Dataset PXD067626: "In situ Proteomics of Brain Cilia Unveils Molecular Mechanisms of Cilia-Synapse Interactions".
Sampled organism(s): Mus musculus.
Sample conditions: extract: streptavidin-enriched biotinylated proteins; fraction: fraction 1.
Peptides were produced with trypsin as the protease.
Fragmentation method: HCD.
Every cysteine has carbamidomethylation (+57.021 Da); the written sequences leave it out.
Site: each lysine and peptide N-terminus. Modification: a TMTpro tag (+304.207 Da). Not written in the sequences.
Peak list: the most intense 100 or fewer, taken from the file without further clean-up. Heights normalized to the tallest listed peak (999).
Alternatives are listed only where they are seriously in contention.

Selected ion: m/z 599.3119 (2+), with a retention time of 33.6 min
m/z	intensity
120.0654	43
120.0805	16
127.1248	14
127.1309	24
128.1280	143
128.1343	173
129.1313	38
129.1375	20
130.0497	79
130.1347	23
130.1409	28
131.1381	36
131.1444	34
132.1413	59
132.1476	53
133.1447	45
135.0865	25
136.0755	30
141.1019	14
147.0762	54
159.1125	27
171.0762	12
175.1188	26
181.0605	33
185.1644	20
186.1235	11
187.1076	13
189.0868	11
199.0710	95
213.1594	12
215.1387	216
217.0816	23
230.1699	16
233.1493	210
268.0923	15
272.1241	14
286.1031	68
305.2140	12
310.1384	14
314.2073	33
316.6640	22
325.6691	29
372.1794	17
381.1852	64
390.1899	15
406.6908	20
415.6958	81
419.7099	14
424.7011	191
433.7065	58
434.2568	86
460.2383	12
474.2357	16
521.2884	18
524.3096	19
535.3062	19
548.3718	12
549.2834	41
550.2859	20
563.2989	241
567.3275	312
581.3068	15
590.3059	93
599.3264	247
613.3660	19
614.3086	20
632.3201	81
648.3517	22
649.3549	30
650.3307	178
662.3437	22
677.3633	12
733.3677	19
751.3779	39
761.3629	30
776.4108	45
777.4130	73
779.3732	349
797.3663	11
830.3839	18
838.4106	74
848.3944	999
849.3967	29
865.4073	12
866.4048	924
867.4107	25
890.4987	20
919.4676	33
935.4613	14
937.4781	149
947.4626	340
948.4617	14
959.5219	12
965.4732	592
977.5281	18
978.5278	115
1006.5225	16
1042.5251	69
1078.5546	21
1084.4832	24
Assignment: EESESVLT
Est. probability: 0.99
Elemental formula: C44[13C]7H85N9[15N]2O21
Calculated monoisotopic mass: 1196.6097 Da
Measured neutral mass: 1196.609 Da
Cleavage: one end was not made by the enzyme
Order not shown by the fragments: none
Fragment assignments:
ion	m/z
y1	120.0654
y2	233.1493
b1	434.2568
b2	563.2989
b3	650.3307
b4	779.3732
b5	866.4048
b6	965.4732
b7	1078.5546
y2-H2O	215.1387
y3-H2O	314.2073
b3-H2O	632.3201
b4-H2O	761.3629
b5-H2O	848.3944
b6-H2O	947.4626
a2	535.3062
a4	751.3779
a5	838.4106
a6	937.4781
p-H2O++	590.3059
int(SV-CO)	159.1125
int(VL-CO)	185.1644
int(SV)	187.1076
int(ES-CO)	189.0868
int(ES-H2O)	199.0710
int(VL)	213.1594
int(ES)	217.0816
whole tag	305.2140
tag reporter	127.1248
tag reporter	127.1309
tag reporter	128.1280
tag reporter	128.1343
tag reporter	129.1313
tag reporter	129.1375
tag reporter	130.1347
tag reporter	130.1409
tag reporter	131.1381
tag reporter	131.1444
tag reporter	132.1413
tag reporter	132.1476
tag reporter	133.1447
b5-H2O isotope	849.3967
b5 isotope	867.4107
b6-H2O isotope	948.4617